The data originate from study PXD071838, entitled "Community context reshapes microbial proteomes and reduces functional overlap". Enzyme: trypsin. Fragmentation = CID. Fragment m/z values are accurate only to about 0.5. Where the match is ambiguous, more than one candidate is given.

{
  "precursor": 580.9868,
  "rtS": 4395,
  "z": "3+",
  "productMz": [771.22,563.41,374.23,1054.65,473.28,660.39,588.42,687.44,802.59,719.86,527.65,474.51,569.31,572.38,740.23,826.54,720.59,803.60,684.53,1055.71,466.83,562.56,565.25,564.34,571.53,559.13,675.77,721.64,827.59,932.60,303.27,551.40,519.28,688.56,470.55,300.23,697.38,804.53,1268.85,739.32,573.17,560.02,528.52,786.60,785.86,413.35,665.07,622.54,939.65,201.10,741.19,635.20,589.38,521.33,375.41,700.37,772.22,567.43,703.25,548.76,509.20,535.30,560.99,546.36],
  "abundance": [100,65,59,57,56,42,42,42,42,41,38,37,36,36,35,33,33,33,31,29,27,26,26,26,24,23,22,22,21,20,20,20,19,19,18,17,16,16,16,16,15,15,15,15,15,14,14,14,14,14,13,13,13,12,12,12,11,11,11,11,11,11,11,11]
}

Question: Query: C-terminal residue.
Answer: The residue is arginine (R).

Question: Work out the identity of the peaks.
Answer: 303.27: y2, 374.23: y3, 473.28: y4, 588.42: y5, 687.44: y6, 802.59: y7, 551.40: y10^2, 665.07: y12^2, 771.22: y14^2, 201.10: b2, 300.23: b3, 413.35: b4, 826.54: b8, 939.65: b9, 470.55: b9^2, 1054.65: b10, 527.65: b10^2, 1268.85: b12, 635.20: b12^2, 684.53: b13^2, 719.86: b14^2, 622.54: b6-18, 375.41: y3 13C, 589.38: y5 13C, 688.56: y6 13C, 827.59: b8 13C, 1055.71: b10 13C

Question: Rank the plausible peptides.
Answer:
  TVVLNLEGLDVDVAQR, probability 99%

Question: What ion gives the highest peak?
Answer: The peak at m/z 771.22 belongs to y14^2, i.e. the last 14 residues (VLNLEGLDVDVAQR), charge 2+.

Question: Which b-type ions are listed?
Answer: b2, b3, b4, b8, b9, b10, b12, b13 and b14.